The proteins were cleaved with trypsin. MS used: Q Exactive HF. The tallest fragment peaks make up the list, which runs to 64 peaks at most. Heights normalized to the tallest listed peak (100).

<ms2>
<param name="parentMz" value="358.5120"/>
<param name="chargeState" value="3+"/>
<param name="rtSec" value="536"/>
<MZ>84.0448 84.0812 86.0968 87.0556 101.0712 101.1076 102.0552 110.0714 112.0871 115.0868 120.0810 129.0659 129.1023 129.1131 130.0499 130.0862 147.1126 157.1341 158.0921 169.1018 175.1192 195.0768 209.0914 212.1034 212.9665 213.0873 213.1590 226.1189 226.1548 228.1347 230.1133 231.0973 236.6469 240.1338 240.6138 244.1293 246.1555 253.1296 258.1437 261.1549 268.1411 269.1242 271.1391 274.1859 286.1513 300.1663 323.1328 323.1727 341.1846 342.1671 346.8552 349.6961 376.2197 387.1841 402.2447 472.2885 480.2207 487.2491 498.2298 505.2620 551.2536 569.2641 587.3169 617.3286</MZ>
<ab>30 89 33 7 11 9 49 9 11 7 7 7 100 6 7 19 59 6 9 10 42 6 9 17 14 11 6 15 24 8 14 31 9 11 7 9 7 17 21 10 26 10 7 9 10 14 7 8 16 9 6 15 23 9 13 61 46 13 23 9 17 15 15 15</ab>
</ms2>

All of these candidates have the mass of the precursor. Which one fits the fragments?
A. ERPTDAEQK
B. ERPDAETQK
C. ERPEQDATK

B
The matched b and y ions number 2 for A, 7 for B and 2 for C.

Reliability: 99%
Peak identities: immonium E-H2O at 84.0448; immonium K-NH3 at 84.0812; immonium Q at 101.0712; immonium K at 101.1076; a1 at 102.0552; immonium R-NH3 at 112.0871; y1-H2O at 129.1023; immonium R at 129.1131; y1-NH3 at 130.0862; y1 at 147.1126; b4-H2O^2 at 240.6138; y4-H2O^2 at 244.1293; y4^2 at 253.1296; y2-NH3 at 258.1437; b2-H2O at 268.1411; b2-NH3 at 269.1242; b2 at 286.1513; y3 at 376.2197; b4-H2O at 480.2207; y4-H2O at 487.2491; b4 at 498.2298; y4 at 505.2620; b5-H2O at 551.2536; b5 at 569.2641